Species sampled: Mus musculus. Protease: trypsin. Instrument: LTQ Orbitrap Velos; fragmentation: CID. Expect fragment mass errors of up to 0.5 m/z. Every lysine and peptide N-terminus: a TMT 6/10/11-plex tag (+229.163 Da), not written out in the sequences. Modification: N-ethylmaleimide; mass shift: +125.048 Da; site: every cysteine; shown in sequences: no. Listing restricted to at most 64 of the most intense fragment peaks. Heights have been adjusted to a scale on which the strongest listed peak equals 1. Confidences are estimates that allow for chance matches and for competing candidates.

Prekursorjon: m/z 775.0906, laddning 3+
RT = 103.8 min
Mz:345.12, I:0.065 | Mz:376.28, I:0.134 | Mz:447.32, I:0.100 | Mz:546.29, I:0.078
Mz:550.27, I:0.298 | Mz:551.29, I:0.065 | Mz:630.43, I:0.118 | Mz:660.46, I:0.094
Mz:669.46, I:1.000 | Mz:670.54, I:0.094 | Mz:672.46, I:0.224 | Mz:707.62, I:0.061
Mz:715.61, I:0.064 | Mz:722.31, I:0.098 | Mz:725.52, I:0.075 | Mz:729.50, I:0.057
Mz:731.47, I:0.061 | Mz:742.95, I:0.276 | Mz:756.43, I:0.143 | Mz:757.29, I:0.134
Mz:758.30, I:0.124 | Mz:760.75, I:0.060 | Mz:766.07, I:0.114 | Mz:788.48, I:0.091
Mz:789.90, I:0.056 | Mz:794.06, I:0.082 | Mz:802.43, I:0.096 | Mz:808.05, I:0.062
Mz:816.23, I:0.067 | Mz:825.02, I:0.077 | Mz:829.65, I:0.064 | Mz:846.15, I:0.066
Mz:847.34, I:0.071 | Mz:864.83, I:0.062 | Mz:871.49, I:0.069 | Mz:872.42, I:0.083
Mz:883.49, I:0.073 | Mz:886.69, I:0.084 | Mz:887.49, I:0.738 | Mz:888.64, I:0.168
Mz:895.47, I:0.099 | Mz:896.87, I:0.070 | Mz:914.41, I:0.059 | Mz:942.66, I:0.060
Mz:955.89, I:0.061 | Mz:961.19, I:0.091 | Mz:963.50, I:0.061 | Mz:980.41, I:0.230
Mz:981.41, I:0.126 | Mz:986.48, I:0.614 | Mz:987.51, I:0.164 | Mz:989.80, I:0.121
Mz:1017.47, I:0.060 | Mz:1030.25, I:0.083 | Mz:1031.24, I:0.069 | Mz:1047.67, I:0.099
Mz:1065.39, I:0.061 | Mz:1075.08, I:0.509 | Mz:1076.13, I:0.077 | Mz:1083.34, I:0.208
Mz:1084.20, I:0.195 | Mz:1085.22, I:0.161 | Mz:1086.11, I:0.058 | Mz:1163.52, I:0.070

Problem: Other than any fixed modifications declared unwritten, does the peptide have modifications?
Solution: No modifications to list.

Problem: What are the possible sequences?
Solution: DWVQLDKPFADFIDR (prob. 99%)

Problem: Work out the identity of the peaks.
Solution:
- 345.12: b1
- 550.27: y4
- 551.29: y4 isotope
- 630.43: b3
- 660.46: y9-H2O^2 or y14^3
- 669.46: y9^2
- 672.46: b7^2
- 847.34: y12^2
- 871.49: b5
- 883.49: y7
- 887.49: b11^2
- 896.87: y13^2
- 961.19: b12^2
- 980.41: y8
- 981.41: y8 isotope
- 986.48: b6
- 987.51: b6 isotope
- 1017.47: b13^2
- 1075.08: b14^2

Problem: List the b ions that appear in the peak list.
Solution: b1, b3, b5, b6, b7, b11, b12, b13 and b14.

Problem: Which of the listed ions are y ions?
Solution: y4, y7, y8, y9, y12 and y13.

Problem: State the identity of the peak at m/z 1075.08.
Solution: m/z 1075.08 is b14^2: the first 14 residues (DWVQLDKPFADFID), charge 2+.